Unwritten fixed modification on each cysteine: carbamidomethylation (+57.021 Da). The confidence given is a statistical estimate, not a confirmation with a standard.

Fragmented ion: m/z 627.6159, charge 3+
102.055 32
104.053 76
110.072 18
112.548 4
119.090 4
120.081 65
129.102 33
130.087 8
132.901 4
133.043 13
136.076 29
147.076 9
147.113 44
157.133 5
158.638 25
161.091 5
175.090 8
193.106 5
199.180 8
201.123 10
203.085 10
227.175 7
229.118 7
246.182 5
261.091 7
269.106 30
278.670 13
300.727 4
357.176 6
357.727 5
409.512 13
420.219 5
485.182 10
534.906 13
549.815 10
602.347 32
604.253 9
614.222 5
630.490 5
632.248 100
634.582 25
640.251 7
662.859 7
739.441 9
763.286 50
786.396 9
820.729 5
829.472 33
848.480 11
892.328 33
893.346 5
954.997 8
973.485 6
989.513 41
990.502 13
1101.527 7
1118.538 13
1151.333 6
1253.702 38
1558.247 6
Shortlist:
#1 HMSEFMECNLNELVK 0.99
Modified residues: only the fixed ones
Formula: C79H125N21O26S3
Monoisotopic mass: 1879.8267 Da
Error: -0.4 ppm
Intensity explained: 65%
Cleavages seen: 9 of 14
Source protein: Proteasome subunit alpha type-1 (PSMA1, P25786)
Species: Homo sapiens
Precursor neutral mass: 1879.826 Da
Residues the ladder does not order: H1-M2, S3-E4, N9-L10, N11-L13
Marked peaks:
- 102.06: Imm-E
- 104.05: Imm-M
- 110.07: Imm-H
- 120.08: Imm-F
- 129.10: y1-H2O
- 130.09: y1-NH3
- 133.04: Imm-C(cam)
- 147.11: y1
- 246.18: y2
- 261.09: internal ME
- 269.11: b2
- 357.18: internal LNE
- 485.18: b4
- 602.35: y5
- 604.25: a5
- 632.25: b5
- 640.25: b10^2+
- 763.29: b6
- 829.47: y7
- 892.33: b7
- 989.51: y8
- 1101.53: y9-NH3
- 1118.54: y9

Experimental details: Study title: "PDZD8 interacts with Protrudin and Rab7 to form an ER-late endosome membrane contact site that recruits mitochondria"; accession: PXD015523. The sample comes from Homo sapiens. Sample details: strain: HCT116; material: cells; treatment: DSP crosslinking; extract: immunoprecipitation, on-bead tryptic digest. For digestion, trypsin was used. Run on Q Exactive Plus. Fragment m/z values are singly charged equivalents where a charge could be assigned, and as recorded otherwise.